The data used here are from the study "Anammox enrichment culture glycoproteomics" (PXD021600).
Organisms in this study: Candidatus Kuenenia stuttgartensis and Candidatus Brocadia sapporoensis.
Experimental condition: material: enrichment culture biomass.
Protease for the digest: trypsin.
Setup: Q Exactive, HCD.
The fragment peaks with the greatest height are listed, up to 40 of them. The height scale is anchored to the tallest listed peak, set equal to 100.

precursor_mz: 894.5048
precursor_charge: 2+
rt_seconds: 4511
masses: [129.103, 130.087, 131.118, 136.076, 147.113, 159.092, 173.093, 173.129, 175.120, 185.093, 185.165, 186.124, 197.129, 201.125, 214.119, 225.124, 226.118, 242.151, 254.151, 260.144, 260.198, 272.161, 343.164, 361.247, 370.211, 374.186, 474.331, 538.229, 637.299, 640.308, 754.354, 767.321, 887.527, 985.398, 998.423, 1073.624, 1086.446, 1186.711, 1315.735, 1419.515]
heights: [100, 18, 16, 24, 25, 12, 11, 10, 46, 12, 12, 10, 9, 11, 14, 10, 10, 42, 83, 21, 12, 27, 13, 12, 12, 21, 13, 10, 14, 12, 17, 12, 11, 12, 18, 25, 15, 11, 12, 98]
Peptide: MKNVELSVEGNILTIK
Confidence: very strong, 99%
Other contenders: none
Mods: none | Monoisotopic mass: 1786.9863 Da | Cleavages seen: 9 of 15 | Protein match: Uncharacterized protein (KsCSTR_14300, Q1Q1A6) | Position in protein: 1-16 | Species: Kuenenia stuttgartiensis | Measured neutral mass: 1786.995 Da
Peak identities:
  129.103 y1-H2O
  130.087 y1-NH3
  147.113 y1
  260.144 b2
  260.198 y2
  343.164 int(NVE)
  361.247 y3
  374.186 b3
  474.331 y4
  887.527 y8
  1073.624 y10
  1186.711 y11